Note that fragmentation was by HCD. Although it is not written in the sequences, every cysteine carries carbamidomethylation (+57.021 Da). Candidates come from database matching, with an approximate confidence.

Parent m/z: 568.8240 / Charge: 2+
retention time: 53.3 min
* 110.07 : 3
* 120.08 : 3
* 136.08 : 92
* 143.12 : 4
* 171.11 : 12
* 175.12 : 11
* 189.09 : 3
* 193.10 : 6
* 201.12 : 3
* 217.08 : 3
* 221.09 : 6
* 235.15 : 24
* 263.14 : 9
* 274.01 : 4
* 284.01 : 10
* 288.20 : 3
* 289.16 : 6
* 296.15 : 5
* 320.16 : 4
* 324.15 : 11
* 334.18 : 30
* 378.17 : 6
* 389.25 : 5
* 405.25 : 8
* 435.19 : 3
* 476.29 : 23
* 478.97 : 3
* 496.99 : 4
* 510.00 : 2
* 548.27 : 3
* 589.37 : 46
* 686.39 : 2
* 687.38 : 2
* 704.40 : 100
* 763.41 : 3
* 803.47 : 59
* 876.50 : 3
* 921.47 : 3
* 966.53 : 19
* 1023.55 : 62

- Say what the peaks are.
  y1 (175.12) | y2 (288.20) | y3 (389.25) | y4 (476.29) | y5 (589.37) | y6 (704.40) | y7 (803.47) | y8 (966.53) | y9 (1023.55) | b2 (171.11) | b3 (334.18) | b5 (548.27) | y6-H2O (686.39) | y6-NH3 (687.38) | a2 (143.12) | internal-ST (189.09) | internal-GY-CO (193.10) | internal-LS (201.12) | internal-GY (221.09) | internal-YV-CO (235.15) | internal-YV (263.14) | internal-GYV (320.16) | internal-YVD (378.17) | internal-GYVD (435.19) | Imm-Y (136.08)

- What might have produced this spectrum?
  * IGYVDLSTIR, firm, 99%

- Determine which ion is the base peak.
  Peak m/z 704.40 -> y6: the last 6 residues (DLSTIR), charge 1+.

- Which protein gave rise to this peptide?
  Solute carrier organic anion transporter family member 1B1 (SLCO1B1, Q9Y6L6), residues 237 to 246; it is shared, with other genes numbering 3.